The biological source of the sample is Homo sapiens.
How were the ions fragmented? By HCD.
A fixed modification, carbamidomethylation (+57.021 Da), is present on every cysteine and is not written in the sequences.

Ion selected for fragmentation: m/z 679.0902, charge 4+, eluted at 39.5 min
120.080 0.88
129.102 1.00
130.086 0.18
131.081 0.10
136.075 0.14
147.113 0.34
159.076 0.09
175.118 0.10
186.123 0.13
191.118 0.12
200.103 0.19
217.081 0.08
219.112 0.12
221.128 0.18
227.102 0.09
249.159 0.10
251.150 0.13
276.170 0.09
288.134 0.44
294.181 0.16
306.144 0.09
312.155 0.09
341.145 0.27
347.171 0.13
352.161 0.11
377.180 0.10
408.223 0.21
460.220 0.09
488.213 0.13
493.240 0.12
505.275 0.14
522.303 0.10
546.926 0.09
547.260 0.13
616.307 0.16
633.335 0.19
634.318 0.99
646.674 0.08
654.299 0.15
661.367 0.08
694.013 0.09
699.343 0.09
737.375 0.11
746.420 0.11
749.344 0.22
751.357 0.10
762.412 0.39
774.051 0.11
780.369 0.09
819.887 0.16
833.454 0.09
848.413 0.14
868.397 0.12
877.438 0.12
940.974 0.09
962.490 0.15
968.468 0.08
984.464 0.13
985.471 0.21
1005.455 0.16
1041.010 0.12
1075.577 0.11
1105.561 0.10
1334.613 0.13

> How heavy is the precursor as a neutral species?
2712.332 Da. Working: subtract the proton mass 1.00728 from the m/z, then multiply by 4.

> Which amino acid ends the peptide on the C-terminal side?
Lysine, i.e. K.

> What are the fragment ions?
y1 +K at 147.11 | y2 +F at 294.18 | y3 +N at 408.22 | y5 +PE at 634.32 | y6 +D at 749.34 | y7 +V at 848.41 | y8 +H at 985.47 | y8++ at 493.24 | y12++ at 751.36 | y13++ +H at 819.89 | y13+++ at 546.93 | y16++ +SEL at 984.46 | y17++ +L at 1041.01 | b2 +KG at 186.12 | b5 +TFA at 505.28 | b6 +Q at 633.34 | b7 +L at 746.42 | b8 +S at 833.45 | b9 +E at 962.49 | b10 +L at 1075.58 | b18+++ at 694.01 | y1-H2O at 129.10 | y1-NH3 at 130.09 | y2-H2O at 276.17 | b6-NH3 at 616.31 | int. GT-CO at 131.08 | int. GT at 159.08 | int. FA-CO at 191.12 | int. AQ at 200.10 | int. SE at 217.08 | int. FA at 219.11 | int. PE at 227.10 | int. LH at 251.15 | int. GTF-H2O at 288.13 | int. GTF at 306.14 | int. VDP at 312.16 | int. PEN at 341.15 | int. FAQ at 347.17 | int. HVD at 352.16 | int. GTFA at 377.18 | int. PENF at 488.21 | imm F at 120.08 | y13+++ 13C at 547.26

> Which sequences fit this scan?
KGTFAQLSELHCDKLHVDPENFK
Est. probability: 99%

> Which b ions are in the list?
b2, b5, b6, b7, b8, b9, b10 and b18.